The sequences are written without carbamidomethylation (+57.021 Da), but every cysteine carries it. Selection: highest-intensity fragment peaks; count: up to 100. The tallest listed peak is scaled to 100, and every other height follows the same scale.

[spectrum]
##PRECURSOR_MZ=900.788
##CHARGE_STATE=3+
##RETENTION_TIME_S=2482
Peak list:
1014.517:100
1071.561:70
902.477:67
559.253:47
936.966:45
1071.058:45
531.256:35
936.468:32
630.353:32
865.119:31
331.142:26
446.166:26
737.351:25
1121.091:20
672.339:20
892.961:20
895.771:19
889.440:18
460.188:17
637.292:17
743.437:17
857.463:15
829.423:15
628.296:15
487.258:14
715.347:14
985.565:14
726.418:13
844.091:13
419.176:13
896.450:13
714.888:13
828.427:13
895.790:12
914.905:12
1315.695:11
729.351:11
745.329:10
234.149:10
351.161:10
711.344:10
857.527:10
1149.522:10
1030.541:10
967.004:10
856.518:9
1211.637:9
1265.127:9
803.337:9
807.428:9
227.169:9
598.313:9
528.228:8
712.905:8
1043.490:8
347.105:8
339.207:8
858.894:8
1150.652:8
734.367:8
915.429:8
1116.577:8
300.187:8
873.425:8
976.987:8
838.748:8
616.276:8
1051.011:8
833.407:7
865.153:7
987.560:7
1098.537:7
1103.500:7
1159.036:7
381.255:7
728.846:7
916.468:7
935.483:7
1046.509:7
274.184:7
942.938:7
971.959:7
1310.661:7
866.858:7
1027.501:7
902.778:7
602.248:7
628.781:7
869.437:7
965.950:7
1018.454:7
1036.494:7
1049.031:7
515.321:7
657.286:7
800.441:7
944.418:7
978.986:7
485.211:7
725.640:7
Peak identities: y(2) at 274.184, y(4) at 515.321, y(5) at 630.353, y(6) at 743.437, y(7) at 856.518, b(8) at 944.418, b(9) at 1043.490, b(11)++ at 637.292, b(13)++ at 737.351, b(15)++ at 858.894, y(6)-NH3 at 726.418, b(11)-H2O++ at 628.296, b(11)-NH3++ at 628.781, b(13)-NH3++ at 728.846, b(18)-NH3++ at 1027.501, b(13)-NH3++ 13C at 729.351, y(7) 13C at 857.527
Leading candidate: LEDKDDLDVTELSNEQLLDQLVR
ID confidence: fairly high, 90%
Next best: n/a
Formula: C114H190N30O45 | Intensity explained: 14% | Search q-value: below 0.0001 | Protein's organism: Mus musculus
Probably co-isolated: LGCEVLGVSVDSQFTHLAWINTPR [z=3] - b(3) at 331.142, y(4) at 487.258, b(5) at 559.253, b(6) at 672.339, b(8) at 828.427, y(7) at 857.463

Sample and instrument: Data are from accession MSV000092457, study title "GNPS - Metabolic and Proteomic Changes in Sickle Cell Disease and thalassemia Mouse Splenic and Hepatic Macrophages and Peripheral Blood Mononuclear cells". In terms of species, the sample is from Mus musculus. Recorded for this sample: material: spleen macrophages; health: beta-thalassemia; genotype: Hbbth3/+ (heterozygous beta1/beta2 globin deletion). Digestion was done with trypsin. Run on timsTOF Pro 2.